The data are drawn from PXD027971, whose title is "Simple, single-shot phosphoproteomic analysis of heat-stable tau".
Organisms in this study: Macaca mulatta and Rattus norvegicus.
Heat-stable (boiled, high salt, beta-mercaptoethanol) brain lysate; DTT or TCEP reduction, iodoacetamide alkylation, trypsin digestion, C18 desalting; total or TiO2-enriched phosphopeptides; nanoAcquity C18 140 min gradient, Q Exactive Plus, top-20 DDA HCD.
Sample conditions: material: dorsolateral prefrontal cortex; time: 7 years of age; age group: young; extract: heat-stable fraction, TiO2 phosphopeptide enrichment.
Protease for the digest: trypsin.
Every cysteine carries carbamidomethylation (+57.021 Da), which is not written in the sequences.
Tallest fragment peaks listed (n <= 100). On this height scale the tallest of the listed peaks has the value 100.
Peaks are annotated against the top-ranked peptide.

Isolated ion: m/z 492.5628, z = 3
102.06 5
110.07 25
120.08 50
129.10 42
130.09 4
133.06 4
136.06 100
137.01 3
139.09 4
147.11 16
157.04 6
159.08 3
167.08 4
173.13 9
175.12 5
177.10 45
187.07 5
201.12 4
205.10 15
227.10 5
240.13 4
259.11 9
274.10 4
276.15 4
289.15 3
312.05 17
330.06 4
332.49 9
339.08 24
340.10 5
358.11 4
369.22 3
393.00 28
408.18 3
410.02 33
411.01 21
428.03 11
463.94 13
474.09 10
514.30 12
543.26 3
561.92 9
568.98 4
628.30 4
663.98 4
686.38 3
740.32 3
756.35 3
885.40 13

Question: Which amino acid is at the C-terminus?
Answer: K, lysine.

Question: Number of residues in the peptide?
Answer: It contains 13 residues.

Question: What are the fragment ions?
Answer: 147.11 -> y1+ +K; 276.15 -> y2+ +E; 628.30 -> y5+ +TNH; 756.35 -> y6+ +Q; 885.40 -> y7+ +E; 543.26 -> y9++ +SL; 205.10 -> b2+ +GF; 129.10 -> y1-H2O+; 130.09 -> y1-NH3+; 177.10 -> a2+; 274.10 -> int. ADS; 102.06 -> imm(E); 110.07 -> imm(H); 120.08 -> imm(F)

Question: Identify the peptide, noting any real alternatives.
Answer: GFADSLEQTNHEK (99%)

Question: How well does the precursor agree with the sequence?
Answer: The calculated value is m/z 492.5636, and the resulting error is -1.5 ppm.